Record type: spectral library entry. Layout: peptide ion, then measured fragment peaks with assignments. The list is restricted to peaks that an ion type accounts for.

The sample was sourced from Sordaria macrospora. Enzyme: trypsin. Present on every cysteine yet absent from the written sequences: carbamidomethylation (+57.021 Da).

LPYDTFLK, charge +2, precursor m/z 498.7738
84.08	102	immonium K-NH3
86.10	999	immonium L/I
120.08	98	immonium F
129.10	167	y1-H2O
130.09	130	y1-NH3
136.08	109	immonium Y
147.11	280	y1
183.15	196	a2
211.14	124	b2
221.13	13	int TF-CO
233.13	293	int PY-CO
242.19	29	y2-H2O
249.12	47	int TF
260.20	107	y2
261.12	91	int PY
279.10	29	int YD
346.14	62	int DTF-H2O
362.13	30	int YDT-H2O
362.21	13	int TFL
364.15	55	int DTF
376.15	222	int PYD
380.14	50	int YDT
407.26	82	y3
433.23	10	y7-H2O 2+
442.23	531	y7 2+
489.23	13	b4
508.31	194	y4
527.21	23	int YDTF
605.33	14	y5-H2O
623.34	344	y5
624.26	81	int PYDTF
709.35	43	a6
719.33	35	b6-H2O
737.34	38	b6
786.40	614	y6
865.44	15	y7-H2O
883.45	356	y7
Certainty: 0.99

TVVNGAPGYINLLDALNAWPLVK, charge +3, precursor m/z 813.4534
172.07	12	int NG
173.13	323	a2
183.11	11	b2-H2O
183.15	52	int PL-CO
200.14	33	int IN-CO
201.12	316	b2
211.14	197	int PL
214.12	43	int VN
228.13	151	int IN
228.17	16	y2-H2O
243.11	26	int NGA
246.18	160	y2
271.14	35	int VNG
299.17	22	int ALN
300.16	14	int LDA
300.19	36	b3
310.21	132	int PLV
318.14	93	int PGY
341.22	23	int INL
342.17	22	int VNGA
359.26	17	y3
372.16	29	int NAW
397.22	28	int WPL
431.23	45	int PGYI
456.32	999	y4
496.29	32	int WPLV
514.30	25	a6
524.28	76	b6-H2O
525.27	76	b6-NH3
542.29	140	b6
545.27	219	int PGYIN
642.40	198	y5
658.36	166	int PGYINL
713.43	78	y6
827.48	299	y7
841.42	34	b9-H2O
842.40	41	b9-NH3
859.43	202	b9
940.55	149	y8
955.48	27	b10-NH3
972.50	35	b10
1011.59	33	y9
1086.55	39	b11
1109.60	32	y10-NH3
1126.63	192	y10
1239.69	102	y11
Certainty: 0.99